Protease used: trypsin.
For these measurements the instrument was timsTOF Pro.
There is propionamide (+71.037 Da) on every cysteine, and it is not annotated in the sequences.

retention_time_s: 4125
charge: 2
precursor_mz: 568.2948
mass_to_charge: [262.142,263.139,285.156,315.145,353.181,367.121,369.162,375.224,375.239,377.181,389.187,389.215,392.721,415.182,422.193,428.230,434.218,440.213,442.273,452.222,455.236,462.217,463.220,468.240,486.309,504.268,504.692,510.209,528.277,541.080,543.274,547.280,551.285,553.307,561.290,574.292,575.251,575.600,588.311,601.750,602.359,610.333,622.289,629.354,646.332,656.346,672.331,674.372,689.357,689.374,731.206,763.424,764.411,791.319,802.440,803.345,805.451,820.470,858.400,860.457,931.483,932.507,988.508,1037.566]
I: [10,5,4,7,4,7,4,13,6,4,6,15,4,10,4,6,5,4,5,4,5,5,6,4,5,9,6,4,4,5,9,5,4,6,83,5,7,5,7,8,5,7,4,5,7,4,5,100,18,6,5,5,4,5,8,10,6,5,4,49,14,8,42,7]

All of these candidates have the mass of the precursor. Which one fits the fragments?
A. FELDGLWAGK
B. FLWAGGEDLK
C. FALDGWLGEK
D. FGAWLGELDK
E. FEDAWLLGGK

Answer: D, FGAWLGELDK. How many b and y ions match? 1 for A, 5 for B, 2 for C, 9 for D and 1 for E.

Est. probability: 0.99
Peak assignments: y2 (262.142); int GAW (315.145); y3 (375.224); int GELD (415.182); int GAWL (428.230); a4 (434.218); b4 (462.217); y4 (504.268); y5-H2O (543.274); y5 (561.290); y6 (674.372); y7 (860.457); y8 (931.483); y9 (988.508)